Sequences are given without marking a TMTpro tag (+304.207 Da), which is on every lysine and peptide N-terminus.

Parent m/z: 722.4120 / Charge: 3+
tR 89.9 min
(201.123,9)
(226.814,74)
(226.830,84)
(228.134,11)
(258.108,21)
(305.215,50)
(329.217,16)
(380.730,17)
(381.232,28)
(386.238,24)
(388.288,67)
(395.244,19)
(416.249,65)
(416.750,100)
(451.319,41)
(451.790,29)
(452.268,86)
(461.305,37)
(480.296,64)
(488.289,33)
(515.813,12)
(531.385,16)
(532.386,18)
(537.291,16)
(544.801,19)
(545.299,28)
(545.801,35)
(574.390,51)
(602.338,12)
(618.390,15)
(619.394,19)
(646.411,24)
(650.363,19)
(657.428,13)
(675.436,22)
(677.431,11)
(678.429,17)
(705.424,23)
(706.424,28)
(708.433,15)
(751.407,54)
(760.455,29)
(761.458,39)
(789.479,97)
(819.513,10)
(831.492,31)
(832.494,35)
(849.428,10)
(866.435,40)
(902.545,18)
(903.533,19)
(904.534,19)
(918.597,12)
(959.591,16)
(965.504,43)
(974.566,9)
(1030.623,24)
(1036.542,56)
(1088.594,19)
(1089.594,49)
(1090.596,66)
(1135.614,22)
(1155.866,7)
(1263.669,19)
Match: GVLTNLGAVAVDTGIFTGR
Confidence: 99%
Modifications: only the fixed ones
Formula: C90[13C]7H162N24[15N]2O29
Monoisotopic mass: 2164.2177 Da
Precursor error: -1.6 ppm
Explained intensity: 28%
Cleavages seen: 12 of 18
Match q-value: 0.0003
Precursor neutral mass: 2164.214 Da
Order not shown by the fragments: G1-V2, G14-R19
Ions assigned:
| m/z | ion |
|---|---|
| 789.479 | b5 |
| 1036.542 | y10 |
| 751.407 | y7 |
| 574.390 | b3 |
| 305.215 | whole tag |
| 965.504 | y9 |
| 866.435 | y8 |
| 461.305 | b2 |
| 1030.623 | b8 |
| 675.436 | b4 |
| 1135.614 | y11 |
| 1263.669 | y13 |
| 650.363 | y6 |
| 959.591 | b7 |
| 657.428 | b4-H2O |
| 228.134 | GAV internal |

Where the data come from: For digestion, trypsin was used. Note that the instrument was Orbitrap Fusion Lumos.